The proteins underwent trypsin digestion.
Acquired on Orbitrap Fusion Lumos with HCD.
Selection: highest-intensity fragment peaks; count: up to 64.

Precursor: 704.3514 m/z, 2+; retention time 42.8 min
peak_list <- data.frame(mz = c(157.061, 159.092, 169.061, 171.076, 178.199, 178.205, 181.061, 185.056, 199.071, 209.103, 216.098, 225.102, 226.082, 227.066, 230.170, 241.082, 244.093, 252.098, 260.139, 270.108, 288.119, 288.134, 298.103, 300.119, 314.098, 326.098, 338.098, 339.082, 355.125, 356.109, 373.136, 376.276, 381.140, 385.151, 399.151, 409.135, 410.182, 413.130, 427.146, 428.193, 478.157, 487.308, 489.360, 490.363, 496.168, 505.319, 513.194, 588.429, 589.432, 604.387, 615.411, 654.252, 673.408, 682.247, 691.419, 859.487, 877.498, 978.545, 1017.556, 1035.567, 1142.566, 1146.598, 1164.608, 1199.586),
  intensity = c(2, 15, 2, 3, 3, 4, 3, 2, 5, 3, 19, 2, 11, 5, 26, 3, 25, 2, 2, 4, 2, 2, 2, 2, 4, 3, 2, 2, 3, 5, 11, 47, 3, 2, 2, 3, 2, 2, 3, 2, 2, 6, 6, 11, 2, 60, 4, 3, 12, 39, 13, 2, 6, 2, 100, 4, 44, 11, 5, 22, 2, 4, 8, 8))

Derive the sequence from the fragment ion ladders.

From precursor m/z 704.3514 and charge 2+, the neutral mass comes to 1406.688 Da.

y ladder, read from the C-terminal end, beginning with water plus a proton (19.018):
y1 376.276: +357.258 = K(+229.16)
y2 505.319: +129.043 = E
y3 604.387: +99.068 = V
y4 691.419: +87.032 = S
y5 877.498: +186.079 = W
y6 978.545: +101.047 = T
y7 1035.567: +57.022 = G
y8 1164.608: +129.041 = E
Step from the last y ion to MH+: 243.09 = a mass that would fit D + Q, or E + N, or G + W

b fragments, read from the N-terminus, starting with one proton (1.007):
b2 244.093: +243.086 = a mass that would fit D + Q, or E + N, or G + W
b3 373.136: +129.043 = E

The steps fix <gap 243.086>EGTWSVEK(+229.16), where a mass stands for residues that they leave open.

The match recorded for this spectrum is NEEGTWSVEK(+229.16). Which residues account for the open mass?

- NE: calculated 243.086, observed 243.086
Calculated mass 1406.688 Da; observed 1406.688 Da.

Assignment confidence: firm
Interpreted peaks: 691.42 [y4], 505.32 [y2], 376.28 [y1], 877.50 [y5], 604.39 [y3], 230.17 [intact tag], 244.09 [b2], 1035.57 [y7], 216.10 [a2], 159.09 [Imm-W], 373.14 [b3], 226.08 [b2-H2O], 978.55 [y6], 1164.61 [y8], 487.31 [y2-H2O], 673.41 [y4-H2O], 356.11 [b3-NH3], 227.07 [b2-NH3], 1017.56 [y7-H2O], 1146.60 [y8-H2O], 859.49 [y5-H2O], 270.11 [int. EGT-H2O], 513.19 [b5-H2O], 355.13 [b3-H2O], 288.13 [int. TW], 260.14 [int. TW-CO], 288.12 [int. EGT], 413.13 [b4-NH3]